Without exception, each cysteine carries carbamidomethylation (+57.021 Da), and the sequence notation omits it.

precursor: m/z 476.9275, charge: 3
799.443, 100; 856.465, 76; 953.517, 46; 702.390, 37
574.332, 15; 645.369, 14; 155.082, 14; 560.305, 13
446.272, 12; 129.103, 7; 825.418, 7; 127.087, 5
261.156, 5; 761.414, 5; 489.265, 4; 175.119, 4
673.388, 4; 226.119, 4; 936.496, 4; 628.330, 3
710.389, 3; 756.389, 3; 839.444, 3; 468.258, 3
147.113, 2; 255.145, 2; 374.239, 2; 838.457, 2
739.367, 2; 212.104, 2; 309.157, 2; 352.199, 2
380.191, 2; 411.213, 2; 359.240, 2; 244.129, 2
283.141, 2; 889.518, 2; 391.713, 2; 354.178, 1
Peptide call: LKEEQQLADINK
Confidence in the match: 90%
Lower-ranked matches: none
Formula: C61H105N17O22; Error: -0.9 ppm; Share of listed intensity explained: 11%; From protein: Uncharacterized protein LOC113508942 isoform X1 (LOC113508942, A0A7E5X5Q3); Protein positions: 1547-1558; Neutral mass: 1427.761 Da; Order taken from the database: L1-Q5
Peaks accounted for: 129.103 = y1-H2O; 147.113 = y1; 244.129 = y2-NH3; 261.156 = y2; 374.239 = y3; 489.265 = y4; 560.305 = y5; 628.330 = b5; 673.388 = y6; 739.367 = b6-NH3; 756.389 = b6

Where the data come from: Species in the dataset: Spodoptera frugiperda and Trichoplusia ni. Recorded for this sample: strain: High Five; material: cells; extract: tryptic peptides, high pH reversed-phase prefractionated; method: MaxQuant Andromeda peak list, HCD FTMS. Proteins were cut into peptides with trypsin. The software merged each recognised isotope cluster into one peak at charge 1.